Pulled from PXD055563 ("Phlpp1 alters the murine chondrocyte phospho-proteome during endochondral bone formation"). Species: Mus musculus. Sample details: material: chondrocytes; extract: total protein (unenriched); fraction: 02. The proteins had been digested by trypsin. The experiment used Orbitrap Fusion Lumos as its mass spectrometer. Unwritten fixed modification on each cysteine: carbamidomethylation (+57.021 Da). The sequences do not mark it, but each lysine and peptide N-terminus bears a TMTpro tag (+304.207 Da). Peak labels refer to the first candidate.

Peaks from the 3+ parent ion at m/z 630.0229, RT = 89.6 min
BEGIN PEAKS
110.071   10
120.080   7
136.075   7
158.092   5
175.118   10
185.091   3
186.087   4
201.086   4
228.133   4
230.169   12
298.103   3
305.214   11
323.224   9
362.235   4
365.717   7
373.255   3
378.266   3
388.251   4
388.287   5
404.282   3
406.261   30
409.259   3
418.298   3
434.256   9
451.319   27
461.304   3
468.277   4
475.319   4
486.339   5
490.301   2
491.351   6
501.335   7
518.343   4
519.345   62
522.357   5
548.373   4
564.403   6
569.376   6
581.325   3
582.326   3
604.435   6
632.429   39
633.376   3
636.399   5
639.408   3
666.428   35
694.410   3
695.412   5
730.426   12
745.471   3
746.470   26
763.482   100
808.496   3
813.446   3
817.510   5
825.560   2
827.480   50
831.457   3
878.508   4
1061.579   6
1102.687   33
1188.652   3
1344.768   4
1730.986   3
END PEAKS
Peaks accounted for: 175.12 = y1; 373.26 = y3; 486.34 = y4; 633.38 = y5; 730.43 = y6; 365.72 = y6^2+; 827.48 = y7; 406.26 = b1; 519.35 = b2; 632.43 = b3; 746.47 = b4; 817.51 = b5; 1061.58 = b7; 158.09 = y1-NH3; 569.38 = y5-CH4SO; 666.43 = y6-CH4SO; 763.48 = y7-CH4SO; 878.51 = y8-CH4SO; 501.34 = b2-H2O; 378.27 = a1; 491.35 = a2; 604.44 = a3; 186.09 = int. NA; 201.09 = int. AE; 228.13 = int. IN; 305.21 = whole tag
Top candidate: TLINAEDPPM[Oxidation]IVVR (99%)
Modified residues: oxidation on M10; Elemental formula: C77[13C]7H143N19[15N]2O25S; Calculated mass: 1887.0460 Da; Mass error: +0.4 ppm; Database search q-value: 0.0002; Protein: Ras GTPase-activating-like protein IQGAP1 (Iqgap1, Q9JKF1); Position in protein: 857-870; Residues the ladder does not order: E6-D7